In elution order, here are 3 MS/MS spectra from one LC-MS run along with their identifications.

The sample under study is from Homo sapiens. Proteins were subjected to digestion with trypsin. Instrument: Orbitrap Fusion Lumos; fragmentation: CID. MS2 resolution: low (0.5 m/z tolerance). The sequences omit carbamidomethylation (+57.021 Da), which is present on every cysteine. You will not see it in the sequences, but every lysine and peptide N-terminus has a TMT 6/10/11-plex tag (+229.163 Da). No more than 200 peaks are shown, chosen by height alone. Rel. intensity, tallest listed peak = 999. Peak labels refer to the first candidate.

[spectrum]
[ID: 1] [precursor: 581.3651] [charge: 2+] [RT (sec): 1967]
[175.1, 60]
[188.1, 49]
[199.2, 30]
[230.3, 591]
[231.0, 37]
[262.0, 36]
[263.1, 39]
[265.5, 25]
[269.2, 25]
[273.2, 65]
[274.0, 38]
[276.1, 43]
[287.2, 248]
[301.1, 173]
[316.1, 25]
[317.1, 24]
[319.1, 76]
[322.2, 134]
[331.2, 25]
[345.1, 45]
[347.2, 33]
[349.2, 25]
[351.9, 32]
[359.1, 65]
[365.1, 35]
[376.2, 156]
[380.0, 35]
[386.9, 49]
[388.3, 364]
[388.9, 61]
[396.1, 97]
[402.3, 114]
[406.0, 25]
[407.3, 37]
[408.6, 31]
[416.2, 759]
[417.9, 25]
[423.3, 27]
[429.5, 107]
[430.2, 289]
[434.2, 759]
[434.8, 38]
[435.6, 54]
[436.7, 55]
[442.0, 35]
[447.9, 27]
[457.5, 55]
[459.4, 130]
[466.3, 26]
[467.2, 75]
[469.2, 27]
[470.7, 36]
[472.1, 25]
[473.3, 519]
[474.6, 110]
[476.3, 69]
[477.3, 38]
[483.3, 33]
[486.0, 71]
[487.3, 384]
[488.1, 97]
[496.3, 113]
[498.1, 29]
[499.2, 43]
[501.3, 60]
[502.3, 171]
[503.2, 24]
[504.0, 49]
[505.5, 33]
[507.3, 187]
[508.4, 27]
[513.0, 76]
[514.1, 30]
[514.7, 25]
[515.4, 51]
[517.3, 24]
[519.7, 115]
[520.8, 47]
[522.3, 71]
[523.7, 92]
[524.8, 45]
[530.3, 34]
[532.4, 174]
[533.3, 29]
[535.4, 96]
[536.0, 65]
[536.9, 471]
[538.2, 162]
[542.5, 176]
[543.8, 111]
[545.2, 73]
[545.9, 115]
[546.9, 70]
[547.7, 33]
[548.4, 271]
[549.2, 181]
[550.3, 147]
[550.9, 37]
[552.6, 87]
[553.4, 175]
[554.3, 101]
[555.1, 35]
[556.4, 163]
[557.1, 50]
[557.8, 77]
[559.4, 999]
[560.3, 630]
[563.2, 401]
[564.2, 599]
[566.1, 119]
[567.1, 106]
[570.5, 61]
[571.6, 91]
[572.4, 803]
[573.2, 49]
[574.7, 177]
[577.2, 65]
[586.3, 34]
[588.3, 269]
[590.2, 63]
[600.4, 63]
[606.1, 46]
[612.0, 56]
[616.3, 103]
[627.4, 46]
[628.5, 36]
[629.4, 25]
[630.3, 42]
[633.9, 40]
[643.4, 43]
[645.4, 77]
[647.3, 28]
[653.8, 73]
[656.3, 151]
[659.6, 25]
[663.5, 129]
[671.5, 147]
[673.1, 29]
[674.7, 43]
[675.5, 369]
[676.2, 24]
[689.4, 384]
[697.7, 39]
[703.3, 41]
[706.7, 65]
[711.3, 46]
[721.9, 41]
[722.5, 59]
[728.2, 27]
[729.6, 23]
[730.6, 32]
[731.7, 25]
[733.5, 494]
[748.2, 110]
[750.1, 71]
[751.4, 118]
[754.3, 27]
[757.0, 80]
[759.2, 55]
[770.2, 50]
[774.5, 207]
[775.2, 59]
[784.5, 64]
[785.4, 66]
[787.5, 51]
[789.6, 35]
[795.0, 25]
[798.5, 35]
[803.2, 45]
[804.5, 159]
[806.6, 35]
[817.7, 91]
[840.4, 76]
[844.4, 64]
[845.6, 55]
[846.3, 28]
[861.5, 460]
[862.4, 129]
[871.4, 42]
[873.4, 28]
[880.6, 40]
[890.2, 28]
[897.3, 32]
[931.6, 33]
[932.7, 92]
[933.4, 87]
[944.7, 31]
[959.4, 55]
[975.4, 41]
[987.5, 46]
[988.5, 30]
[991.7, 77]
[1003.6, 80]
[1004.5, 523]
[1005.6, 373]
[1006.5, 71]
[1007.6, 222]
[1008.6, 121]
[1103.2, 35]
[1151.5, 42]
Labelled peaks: 376.2 (y1 +K); 473.3 (y2 +P); 675.5 (y4 +TT); 774.5 (y5 +V); 861.5 (y6 +S); 301.1 (b1 +A); 388.3 (b2 +S); 487.3 (b3 +V); 588.3 (b4 +T); 689.4 (b5 +T); 556.4 (y3-H2O); 273.2 (a1); 572.4 (parent-H2O++); 488.1 (b3 isotope); 862.4 (y6 isotope)
Shortlist: {"ASVTTPK": "99%"}
Modified residues: only the fixed ones
Precursor mass error: -1.2 ppm
Bond coverage: 6 of 6

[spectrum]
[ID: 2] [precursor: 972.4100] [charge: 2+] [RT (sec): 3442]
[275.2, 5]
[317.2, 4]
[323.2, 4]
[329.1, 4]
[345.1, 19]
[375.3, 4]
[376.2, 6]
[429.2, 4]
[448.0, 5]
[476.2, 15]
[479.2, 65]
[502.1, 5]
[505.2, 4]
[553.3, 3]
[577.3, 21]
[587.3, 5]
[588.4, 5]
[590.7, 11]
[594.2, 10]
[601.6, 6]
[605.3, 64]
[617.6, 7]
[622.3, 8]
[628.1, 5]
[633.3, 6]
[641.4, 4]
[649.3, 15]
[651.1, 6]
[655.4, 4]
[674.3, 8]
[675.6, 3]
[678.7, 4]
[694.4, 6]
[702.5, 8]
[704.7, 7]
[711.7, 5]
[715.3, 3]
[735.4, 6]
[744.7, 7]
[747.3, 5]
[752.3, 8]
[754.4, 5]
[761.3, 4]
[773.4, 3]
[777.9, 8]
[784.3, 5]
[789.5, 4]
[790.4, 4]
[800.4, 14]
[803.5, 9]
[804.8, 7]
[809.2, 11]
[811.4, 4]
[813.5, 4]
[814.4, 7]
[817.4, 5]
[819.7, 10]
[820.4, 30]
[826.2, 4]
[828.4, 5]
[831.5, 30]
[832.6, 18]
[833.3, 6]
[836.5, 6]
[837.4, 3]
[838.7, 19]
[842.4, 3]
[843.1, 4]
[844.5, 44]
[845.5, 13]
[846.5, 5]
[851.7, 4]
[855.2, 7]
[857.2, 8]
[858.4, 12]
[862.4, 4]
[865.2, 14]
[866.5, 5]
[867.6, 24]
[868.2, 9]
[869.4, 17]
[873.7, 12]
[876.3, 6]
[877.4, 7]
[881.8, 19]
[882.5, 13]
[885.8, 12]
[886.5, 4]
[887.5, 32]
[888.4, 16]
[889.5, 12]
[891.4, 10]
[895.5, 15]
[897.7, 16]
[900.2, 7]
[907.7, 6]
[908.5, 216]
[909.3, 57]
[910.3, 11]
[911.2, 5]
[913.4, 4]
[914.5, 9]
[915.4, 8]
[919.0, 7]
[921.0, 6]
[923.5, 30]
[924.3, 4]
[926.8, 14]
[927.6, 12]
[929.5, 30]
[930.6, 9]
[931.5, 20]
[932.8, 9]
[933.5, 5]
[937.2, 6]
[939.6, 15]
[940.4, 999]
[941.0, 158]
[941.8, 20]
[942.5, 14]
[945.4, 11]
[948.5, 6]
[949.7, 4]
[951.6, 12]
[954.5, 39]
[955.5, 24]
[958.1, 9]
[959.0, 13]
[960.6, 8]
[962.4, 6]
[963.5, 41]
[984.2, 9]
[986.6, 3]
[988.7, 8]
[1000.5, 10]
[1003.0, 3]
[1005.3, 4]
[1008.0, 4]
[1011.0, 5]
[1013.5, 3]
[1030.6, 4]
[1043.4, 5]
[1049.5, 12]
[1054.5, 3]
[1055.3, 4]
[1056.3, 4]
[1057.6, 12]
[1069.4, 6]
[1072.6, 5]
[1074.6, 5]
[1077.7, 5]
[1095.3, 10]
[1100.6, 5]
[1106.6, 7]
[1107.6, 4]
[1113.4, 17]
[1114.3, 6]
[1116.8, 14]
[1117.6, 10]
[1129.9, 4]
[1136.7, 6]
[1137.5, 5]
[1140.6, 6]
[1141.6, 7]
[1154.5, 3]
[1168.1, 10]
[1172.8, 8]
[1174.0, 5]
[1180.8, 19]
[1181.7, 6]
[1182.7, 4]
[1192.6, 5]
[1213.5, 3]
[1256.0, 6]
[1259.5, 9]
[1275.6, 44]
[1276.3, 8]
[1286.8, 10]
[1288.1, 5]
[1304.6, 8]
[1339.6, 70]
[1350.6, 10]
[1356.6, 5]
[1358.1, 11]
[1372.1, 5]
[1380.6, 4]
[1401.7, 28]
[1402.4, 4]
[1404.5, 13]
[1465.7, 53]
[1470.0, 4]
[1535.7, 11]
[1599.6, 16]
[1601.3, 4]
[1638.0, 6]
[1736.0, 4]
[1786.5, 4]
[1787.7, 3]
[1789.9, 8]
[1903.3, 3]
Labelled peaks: 479.2 (y4); 867.6 (y7 +CID); 1339.6 (y11); 605.3 (b3 +DME); 831.5 (b5 +PE); 1465.7 (b10); 963.5 (parent-H2O++); 832.6 (b5 isotope)
Shortlist: {"DMEPEM[+15.9949]VCIDSCGR": "90%"}
Modified residues: oxidation on M6
Precursor mass error: -2.1 ppm
Bond coverage: 4 of 13

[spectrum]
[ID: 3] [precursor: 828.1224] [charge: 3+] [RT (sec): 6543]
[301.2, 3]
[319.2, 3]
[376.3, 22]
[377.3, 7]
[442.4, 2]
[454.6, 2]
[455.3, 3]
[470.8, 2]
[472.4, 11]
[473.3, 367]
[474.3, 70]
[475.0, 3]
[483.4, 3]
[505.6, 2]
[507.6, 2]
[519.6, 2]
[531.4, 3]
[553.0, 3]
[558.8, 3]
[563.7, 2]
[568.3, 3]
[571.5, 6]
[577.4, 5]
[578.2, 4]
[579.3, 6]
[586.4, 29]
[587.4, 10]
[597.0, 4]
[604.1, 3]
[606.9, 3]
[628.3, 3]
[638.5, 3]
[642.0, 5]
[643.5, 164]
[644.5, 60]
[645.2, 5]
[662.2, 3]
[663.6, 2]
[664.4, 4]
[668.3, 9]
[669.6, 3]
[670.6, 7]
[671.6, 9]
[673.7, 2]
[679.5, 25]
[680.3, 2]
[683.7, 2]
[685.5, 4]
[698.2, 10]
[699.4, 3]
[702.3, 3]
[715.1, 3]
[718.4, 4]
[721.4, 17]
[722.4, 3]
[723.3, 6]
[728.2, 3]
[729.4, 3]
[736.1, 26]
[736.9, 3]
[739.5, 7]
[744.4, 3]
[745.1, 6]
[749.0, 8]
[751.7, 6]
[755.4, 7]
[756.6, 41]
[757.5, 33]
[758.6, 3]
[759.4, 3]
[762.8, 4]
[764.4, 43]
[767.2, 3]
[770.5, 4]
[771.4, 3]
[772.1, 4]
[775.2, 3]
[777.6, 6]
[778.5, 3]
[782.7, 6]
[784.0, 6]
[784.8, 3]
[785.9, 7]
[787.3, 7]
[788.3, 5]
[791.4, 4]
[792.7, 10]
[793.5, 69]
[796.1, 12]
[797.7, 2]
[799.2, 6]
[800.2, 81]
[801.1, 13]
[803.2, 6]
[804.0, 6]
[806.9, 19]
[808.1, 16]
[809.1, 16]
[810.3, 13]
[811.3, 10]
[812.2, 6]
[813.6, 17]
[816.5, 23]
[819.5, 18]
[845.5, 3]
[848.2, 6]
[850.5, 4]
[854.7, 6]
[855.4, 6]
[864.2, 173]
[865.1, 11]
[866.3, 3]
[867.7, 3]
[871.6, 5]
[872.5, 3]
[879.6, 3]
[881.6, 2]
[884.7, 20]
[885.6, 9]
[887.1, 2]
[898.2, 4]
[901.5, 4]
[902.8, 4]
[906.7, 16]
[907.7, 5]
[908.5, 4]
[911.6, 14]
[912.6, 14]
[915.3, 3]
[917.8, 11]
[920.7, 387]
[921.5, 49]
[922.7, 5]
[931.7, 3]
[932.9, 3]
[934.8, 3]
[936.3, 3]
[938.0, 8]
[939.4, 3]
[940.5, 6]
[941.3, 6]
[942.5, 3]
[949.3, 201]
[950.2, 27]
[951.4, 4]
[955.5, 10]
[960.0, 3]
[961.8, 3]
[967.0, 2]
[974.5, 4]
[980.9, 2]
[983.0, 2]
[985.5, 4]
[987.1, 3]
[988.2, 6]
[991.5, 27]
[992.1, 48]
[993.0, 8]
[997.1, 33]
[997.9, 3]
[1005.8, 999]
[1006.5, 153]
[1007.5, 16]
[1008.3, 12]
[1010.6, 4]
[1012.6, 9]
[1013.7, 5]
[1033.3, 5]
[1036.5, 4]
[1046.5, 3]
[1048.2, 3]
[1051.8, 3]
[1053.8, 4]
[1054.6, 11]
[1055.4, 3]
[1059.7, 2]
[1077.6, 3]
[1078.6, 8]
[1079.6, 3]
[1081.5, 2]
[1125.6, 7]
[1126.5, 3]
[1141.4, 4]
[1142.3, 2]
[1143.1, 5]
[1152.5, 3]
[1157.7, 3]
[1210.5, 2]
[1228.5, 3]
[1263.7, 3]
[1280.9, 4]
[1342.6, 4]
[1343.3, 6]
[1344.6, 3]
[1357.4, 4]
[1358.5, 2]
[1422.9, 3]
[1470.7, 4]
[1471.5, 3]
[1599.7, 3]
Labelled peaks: 376.3 (y1 +K); 473.3 (y2 +P); 586.4 (y3 +L); 643.5 (y4 +G); 756.6 (y5 +L); 679.5 (b11++); 736.1 (b12++ +L); 800.2 (b13++ +Q); 864.2 (b14++ +Q); 920.7 (b15++ +L); 949.3 (b16++ +G); 1005.8 (b17++ +L); 377.3 (y1 isotope); 474.3 (y2 isotope); 587.4 (y3 isotope); 644.5 (y4 isotope)
Shortlist: {"HSVDGESLSSELQQLGLPK": "99%"}
Modified residues: only the fixed ones
Precursor mass error: -1.1 ppm
Bond coverage: 8 of 18